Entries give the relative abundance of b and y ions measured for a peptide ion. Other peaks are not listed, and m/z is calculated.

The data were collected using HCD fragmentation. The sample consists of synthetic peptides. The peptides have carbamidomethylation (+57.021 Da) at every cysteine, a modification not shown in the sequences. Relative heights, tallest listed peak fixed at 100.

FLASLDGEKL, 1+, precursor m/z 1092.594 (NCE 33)
260.197 76 y2+
261.160 100 b2+
332.197 40 b3+
389.239 7 y3+
419.229 31 b4+
446.261 74 y4+
532.313 7 b5+
561.288 54 y5+
647.340 17 b6+
674.372 26 y6+
761.404 43 y7+
832.441 35 y8+
833.404 7 b8+
945.525 7 y9+
961.499 9 b9+

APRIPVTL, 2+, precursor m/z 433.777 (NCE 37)
132.102 75 y1+
169.097 4 b2+
219.645 7 b4++
233.150 71 y2+
268.171 40 b5++
325.198 62 b3+
438.282 100 b4+
535.335 16 b5+
634.404 86 b6+
735.451 10 b7+

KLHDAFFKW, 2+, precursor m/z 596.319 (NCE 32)
205.097 94 y1+
333.192 67 y2+
379.245 30 b3+
475.730 45 y7++
494.272 69 b4+
494.274 69 b8++
712.378 61 b6+
859.446 100 b7+
950.452 46 y7+
987.541 28 b8+